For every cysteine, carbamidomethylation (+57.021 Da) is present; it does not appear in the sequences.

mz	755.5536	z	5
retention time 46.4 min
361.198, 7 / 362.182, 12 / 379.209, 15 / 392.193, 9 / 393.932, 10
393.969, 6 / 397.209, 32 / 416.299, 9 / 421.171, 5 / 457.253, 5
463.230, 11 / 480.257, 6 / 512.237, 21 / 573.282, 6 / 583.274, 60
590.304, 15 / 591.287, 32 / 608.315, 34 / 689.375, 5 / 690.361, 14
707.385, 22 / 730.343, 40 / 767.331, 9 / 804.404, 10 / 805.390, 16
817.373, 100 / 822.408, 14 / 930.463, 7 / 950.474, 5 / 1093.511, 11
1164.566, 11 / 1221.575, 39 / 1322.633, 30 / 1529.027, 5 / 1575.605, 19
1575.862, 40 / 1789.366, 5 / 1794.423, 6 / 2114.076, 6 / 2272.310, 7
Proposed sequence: QLHTQVDQNEEEIHNVPSESHTGAYISFADYSK
Confidence: very high, 99%
Modifications: none
Elemental formula: C163H241N45O59
Bonds covered: 16 of 32
Protein: Putative rhoptry associated membrane antigen (A0A3Q0KHA7)
Protein positions: 373-405
Measured neutral mass: 3772.732 Da
Labelled peaks:
  817.37 y7
  583.27 y5
  730.34 y6
  1221.58 y11
  608.32 b5
  397.21 y3
  591.29 b5-NH3
  1322.63 y12
  707.39 b6
  512.24 y4
  805.39 b7-NH3
  379.21 b3
  590.30 b5-H2O
  690.36 b6-NH3
  822.41 b7
  362.18 b3-NH3
  1164.57 y10
  1093.51 y9
  463.23 b4-NH3
  804.40 b7-H2O
  361.20 b3-H2O
  930.46 y8
  480.26 b4
  689.38 b6-H2O
  421.17 int. SFAD
  950.47 b8

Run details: Sample from Schistosoma mansoni. Sample details: material: esophageal fragment; time: adult, 45 days after mouse infection. Proteins were proteolysed with trypsin.